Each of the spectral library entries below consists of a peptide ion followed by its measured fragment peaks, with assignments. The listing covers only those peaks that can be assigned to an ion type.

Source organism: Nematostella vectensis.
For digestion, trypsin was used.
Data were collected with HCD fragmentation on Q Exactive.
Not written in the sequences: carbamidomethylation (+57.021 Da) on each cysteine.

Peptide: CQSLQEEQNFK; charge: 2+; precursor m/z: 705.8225
101.072  14 (imm Q);
102.056  5 (imm E);
120.082  15 (imm F);
129.103  46 (y1-H2O);
130.087  17 (y1-NH3);
133.044  72 (a1);
147.113  28 (y1);
173.129  17 (int SL-CO);
201.123  10 (int SL);
242.149  3 (int LQ);
258.109  8 (int QE);
271.087  10 (b2-H2O);
272.070  32 (b2-NH3);
289.097  93 (b2);
294.182  22 (y2);
358.118  34 (b3-H2O);
359.102  13 (b3-NH3);
376.130  55 (b3);
387.151  3 (int QEE);
391.197  4 (y3-NH3);
408.226  24 (y3);
471.204  17 (b4-H2O);
489.215  9 (b4);
518.271  4 (y4-H2O);
519.258  11 (y4-NH3);
536.286  25 (y4);
616.801  3 (y10-H2O²⁺);
617.275  8 (b5);
665.325  30 (y5);
696.811  22 (parent-H2O²⁺);
776.360  3 (y6-H2O);
777.342  3 (y6-NH3);
794.370  52 (y6);
905.407  37 (y7-NH3);
922.429  51 (y7);
1104.534  3 (y9-H2O);
1105.520  13 (y9-NH3);
1122.547  100 (y9);
1233.569  4 (y10-NH3)
Confidence: 99%